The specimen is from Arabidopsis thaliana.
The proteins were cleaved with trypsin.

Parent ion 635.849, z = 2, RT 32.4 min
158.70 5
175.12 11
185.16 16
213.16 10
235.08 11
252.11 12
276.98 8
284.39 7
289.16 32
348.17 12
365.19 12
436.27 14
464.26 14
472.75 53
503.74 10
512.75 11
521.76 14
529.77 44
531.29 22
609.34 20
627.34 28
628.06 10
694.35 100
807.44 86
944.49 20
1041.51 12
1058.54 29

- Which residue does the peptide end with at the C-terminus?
  Arginine, symbol R.

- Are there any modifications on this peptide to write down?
  No modification to report.

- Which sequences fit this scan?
  VLNHLYIENR (confidence 99%)

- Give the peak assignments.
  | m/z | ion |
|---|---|
| 175.12 | y1+ |
| 289.16 | y2+ |
| 531.29 | y4+ |
| 694.35 | y5+ |
| 807.44 | y6+ |
| 944.49 | y7+ |
| 472.75 | y7++ |
| 1058.54 | y8+ |
| 529.77 | y8++ |
| 213.16 | b2+ |
| 464.26 | b4+ |
| 1041.51 | y8-NH3+ |
| 185.16 | a2+ |
| 436.27 | a4+ |
| 627.34 | precursor-NH3++ |
| 252.11 | NH internal |
| 365.19 | LNH internal |

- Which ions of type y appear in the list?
  y1, y2, y4, y5, y6, y7 and y8.